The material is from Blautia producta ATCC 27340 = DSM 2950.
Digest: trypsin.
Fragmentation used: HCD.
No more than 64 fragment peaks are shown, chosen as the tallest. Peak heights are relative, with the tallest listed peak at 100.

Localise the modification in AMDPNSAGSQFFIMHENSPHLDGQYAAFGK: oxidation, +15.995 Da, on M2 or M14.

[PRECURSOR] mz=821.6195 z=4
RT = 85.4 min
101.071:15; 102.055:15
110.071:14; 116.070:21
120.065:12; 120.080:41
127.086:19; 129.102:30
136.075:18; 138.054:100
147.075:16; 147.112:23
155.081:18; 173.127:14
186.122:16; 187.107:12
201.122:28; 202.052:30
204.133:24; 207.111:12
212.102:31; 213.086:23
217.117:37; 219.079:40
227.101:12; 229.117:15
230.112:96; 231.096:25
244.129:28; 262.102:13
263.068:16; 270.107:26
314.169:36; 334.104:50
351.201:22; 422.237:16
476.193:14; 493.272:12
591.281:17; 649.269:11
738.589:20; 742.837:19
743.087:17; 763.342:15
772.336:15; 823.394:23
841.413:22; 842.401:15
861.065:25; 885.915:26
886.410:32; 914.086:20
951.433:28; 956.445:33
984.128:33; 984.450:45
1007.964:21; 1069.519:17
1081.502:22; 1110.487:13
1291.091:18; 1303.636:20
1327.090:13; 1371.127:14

Localized to M2: AM[Oxidation]DPNSAGSQFFIMHENSPHLDGQYAAFGK. The assignment to M2 agrees with b2+ at 219.079, b3+ at 334.104 and y27+++ at 984.128, while the assignment to M14 does not.

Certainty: very high
Matched peaks: imm Q = 101.071, imm E = 102.055, imm H = 110.071, imm F = 120.080, y1-H2O+ = 129.102, imm Y = 136.075, y1+ = 147.112, b2-CH4SO+ = 155.081, y2-H2O+ = 186.122, y2-NH3+ = 187.107, y2+ = 204.133, b2+ = 219.079, b3-CH4SO+ = 270.107, b3+ = 334.104, y3+ = 351.201, y4+ = 422.237, y5+ = 493.272, y8+ = 841.413, y23+++ = 861.065, y16++ = 885.915, y16++ M+1 = 886.410, y17++ = 951.433, y9+ = 956.445, y27+++ = 984.128, y18++ = 1007.964, y10+ = 1069.519, y19++ = 1081.502, y23++ = 1291.091, y12+ = 1303.636